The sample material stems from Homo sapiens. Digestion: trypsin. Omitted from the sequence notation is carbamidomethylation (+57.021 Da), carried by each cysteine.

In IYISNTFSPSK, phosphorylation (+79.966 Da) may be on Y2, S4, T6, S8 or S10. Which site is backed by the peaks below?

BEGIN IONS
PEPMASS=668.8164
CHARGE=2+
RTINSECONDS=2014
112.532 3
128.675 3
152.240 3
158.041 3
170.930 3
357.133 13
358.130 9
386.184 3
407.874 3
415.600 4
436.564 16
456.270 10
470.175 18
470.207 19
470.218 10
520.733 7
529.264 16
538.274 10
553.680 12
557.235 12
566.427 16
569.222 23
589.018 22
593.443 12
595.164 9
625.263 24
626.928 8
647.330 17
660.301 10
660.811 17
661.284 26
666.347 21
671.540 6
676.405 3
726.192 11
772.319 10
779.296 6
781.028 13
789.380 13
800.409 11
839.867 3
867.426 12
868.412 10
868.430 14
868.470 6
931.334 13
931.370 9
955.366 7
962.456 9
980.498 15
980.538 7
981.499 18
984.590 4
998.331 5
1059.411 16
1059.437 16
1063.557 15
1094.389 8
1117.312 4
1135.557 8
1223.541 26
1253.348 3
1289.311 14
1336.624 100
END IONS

The site is Y2, that is, IY[Phospho]ISNTFSPSK. Judged by b3 at 470.207, y8 at 867.426 and y9 at 980.498, the fit is to Y2 and not to S4. There is a fit between b3 at 470.207, y6 at 666.347 and y9 at 980.498 and Y2, and none between b3 at 470.207, y6 at 666.347 and y9 at 980.498 and T6. Checked against b3 at 470.207, y6 at 666.347 and y9 at 980.498: Y2 fits, no fit for S8.

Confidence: 99%
Matched peaks:
| m/z | ion |
|---|---|
| 666.347 | y6 |
| 867.426 | y8 |
| 980.498 | y9 |
| 1223.541 | y10 |
| 470.207 | b3 |
| 557.235 | b4 |
| 772.319 | b6 |
| 660.301 | precursor-NH3++ |
| 1336.624 | precursor |
| 981.499 | y9 M+1 |